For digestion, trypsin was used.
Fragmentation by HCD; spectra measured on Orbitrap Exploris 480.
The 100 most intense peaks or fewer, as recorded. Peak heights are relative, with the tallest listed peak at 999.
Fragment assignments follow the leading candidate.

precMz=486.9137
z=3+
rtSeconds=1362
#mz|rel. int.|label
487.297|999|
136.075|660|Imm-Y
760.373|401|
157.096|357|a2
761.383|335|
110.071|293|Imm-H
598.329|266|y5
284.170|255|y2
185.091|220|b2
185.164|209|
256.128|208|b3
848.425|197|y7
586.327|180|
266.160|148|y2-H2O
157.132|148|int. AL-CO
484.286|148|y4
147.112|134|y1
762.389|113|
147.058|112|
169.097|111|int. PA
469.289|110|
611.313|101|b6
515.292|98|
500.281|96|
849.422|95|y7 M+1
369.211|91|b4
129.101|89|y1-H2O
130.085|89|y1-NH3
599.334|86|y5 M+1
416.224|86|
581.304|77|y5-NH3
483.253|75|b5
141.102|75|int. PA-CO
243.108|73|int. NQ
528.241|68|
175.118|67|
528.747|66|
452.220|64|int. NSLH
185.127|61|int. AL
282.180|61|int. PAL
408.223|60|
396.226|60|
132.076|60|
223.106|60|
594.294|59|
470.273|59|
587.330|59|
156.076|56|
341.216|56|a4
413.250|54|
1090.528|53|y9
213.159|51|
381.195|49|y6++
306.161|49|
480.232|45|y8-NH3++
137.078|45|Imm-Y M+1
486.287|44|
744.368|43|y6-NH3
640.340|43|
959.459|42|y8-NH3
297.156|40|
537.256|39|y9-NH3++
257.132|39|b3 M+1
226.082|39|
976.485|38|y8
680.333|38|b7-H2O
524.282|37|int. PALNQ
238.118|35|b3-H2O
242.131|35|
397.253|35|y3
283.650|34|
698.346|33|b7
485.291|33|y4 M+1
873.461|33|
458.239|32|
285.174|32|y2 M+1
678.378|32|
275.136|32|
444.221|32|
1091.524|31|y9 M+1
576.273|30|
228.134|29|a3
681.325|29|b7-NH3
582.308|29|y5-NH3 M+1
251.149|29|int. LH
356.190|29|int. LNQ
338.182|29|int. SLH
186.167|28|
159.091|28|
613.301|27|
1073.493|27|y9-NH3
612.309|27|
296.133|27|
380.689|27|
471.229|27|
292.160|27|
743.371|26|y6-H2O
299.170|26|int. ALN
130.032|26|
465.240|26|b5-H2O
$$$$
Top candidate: SPALNQSYNSLHK - 0.95
Precursor error: -4.8 ppm
Explained intensity: 55%
Bonds covered: 11 of 12
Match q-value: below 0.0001
Measured neutral mass: 1457.719 Da